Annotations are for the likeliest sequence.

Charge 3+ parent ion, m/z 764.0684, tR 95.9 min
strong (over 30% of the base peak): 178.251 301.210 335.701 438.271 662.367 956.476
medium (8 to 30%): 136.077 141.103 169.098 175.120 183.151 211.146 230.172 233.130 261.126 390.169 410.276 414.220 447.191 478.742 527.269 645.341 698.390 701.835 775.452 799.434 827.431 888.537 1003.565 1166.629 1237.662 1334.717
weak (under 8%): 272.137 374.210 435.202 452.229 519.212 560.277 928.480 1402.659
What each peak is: b2 438.271; y5 662.367; b1 301.210; b6 956.476; internal PAYD 447.191; y7 888.537; internal PY-CO 233.130; a2 410.276; b6²⁺ 478.742; b5²⁺ 414.220; imm(Y) 136.077; b5 827.431; y1 175.120; internal IP 211.146; y8 1003.565; y9 1166.629; y6 775.452; internal IP-CO 183.151; y11 1334.717; internal PA-CO 141.103; internal PA 169.098; b4 698.390; y5-NH3 645.341; internal PY 261.126; b7²⁺ 527.269; internal PYE 390.169; a5 799.434; whole tag 230.172; b10²⁺ 701.835; y10 1237.662; internal PLY 374.210; a6 928.480; y2-NH3 272.137; b10 1402.659; y3 452.229; internal PYEE 519.212; internal PAYDL 560.277; y3-NH3 435.202
Peptide matches:
#1 (tmt)-AHPYEEPAYDLIPLYNR (0.99)
Formula: C104[13C]4H157N24[15N]O30
Calculated monoisotopic mass: 2289.1633 Da
Intensity explained: 91%
Cleavages seen: 13 of 16
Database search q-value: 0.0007
Protein match: GTP cyclohydrolase 1 type 2 homolog (Dhaf_4214, B8FTX9)
Stretches of unproven order: P3-Y4, P13-L14, Y15-N16

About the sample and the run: Sampled organism(s): Desulfitobacterium hafniense DCB-2. The sample: strain: DCB-2; material: cells; extract: OFF-Gel peptide fraction; fraction: 03. Enzymatic digestion was performed using trypsin. Mass spectrometer Orbitrap Fusion Lumos, fragmentation HCD.